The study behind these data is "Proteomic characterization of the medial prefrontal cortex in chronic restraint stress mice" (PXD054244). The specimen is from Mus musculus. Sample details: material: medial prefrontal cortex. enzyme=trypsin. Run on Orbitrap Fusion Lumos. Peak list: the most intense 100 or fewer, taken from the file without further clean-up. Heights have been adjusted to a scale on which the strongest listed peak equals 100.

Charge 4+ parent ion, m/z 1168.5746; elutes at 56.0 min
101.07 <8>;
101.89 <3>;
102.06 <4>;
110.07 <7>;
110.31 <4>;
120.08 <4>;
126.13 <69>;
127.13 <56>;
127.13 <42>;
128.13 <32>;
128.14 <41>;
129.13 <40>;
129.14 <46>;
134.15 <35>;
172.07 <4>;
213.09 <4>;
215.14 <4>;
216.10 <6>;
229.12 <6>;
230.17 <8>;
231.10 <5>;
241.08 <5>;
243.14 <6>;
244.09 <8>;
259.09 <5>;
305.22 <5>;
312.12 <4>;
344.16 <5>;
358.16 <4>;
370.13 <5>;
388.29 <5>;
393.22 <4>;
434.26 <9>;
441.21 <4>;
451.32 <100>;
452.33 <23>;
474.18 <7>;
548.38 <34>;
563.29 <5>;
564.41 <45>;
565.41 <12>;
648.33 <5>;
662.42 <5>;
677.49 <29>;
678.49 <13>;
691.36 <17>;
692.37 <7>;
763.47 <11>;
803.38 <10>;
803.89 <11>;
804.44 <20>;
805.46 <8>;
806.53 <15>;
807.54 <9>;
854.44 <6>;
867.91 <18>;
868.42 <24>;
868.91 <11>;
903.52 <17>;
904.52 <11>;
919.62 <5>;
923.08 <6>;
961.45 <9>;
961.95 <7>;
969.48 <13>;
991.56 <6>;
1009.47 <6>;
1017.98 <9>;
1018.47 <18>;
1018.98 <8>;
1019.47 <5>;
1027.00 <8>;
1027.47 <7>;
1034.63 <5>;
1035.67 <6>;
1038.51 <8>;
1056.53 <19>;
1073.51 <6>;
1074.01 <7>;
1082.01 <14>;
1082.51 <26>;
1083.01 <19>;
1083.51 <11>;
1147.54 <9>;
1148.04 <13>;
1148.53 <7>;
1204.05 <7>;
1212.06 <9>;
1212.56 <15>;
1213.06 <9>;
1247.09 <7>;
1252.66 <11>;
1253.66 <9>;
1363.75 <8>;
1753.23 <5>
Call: (tmtpro)-EEQLVSFDSHEEWNQMQSQEEEAAITEQDLELIK(tmtpro) [confident, 99%]
Modifications: a TMTpro tag on the N-terminus and a TMTpro tag on K34; Formula: C189[13C]14H314N46[15N]4O73S; Precursor mass error: +4.8 ppm; Share of listed intensity explained: 78%; From protein: Syntaxin-12 (Stx12, Q9ER00); Residues: 149-182; Organism: Mus musculus; Observed mass: 4670.269 Da; Order not shown by the fragments: S6-D8, S9-E11, W13-N14, Q17-Q28
Labelled peaks:
451.32 y1
564.41 y2
677.49 y3
806.53 y4
919.62 y5
1034.63 y6
434.26 b1
563.29 b2
691.36 b3
804.44 b4
903.52 b5
1252.66 b8
803.38 b11^2
867.91 b12^2
1017.98 b14^2
1082.01 b15^2
1147.54 b16^2
1009.47 b14-NH3^2
1073.51 b15-NH3^2
215.14 int. IT
216.10 int. QS
229.12 int. DL
241.08 int. EE-H2O
243.14 int. LE
244.09 int. QD
259.09 int. EE
344.16 int. QSQ
358.16 int. DLE
474.18 int. SQEE
101.07 Q immonium
102.06 E immonium
110.07 H immonium
120.08 F immonium
305.22 intact tag
126.13 reporter
127.13 reporter
127.13 reporter
128.13 reporter
128.14 reporter
129.13 reporter
129.14 reporter
134.15 reporter
452.33 y1 13C
565.41 y2 13C
678.49 y3 13C
692.37 b3 13C
807.54 y4 13C
868.42 b12^2 13C
904.52 b5 13C
1018.47 b14^2 13C
1018.98 b14^2 13C2
1074.01 b15-NH3^2 13C
1082.51 b15^2 13C
1083.01 b15^2 13C2
1083.51 b15^2 13C3
1148.04 b16^2 13C
1148.53 b16^2 13C2
1253.66 b8 13C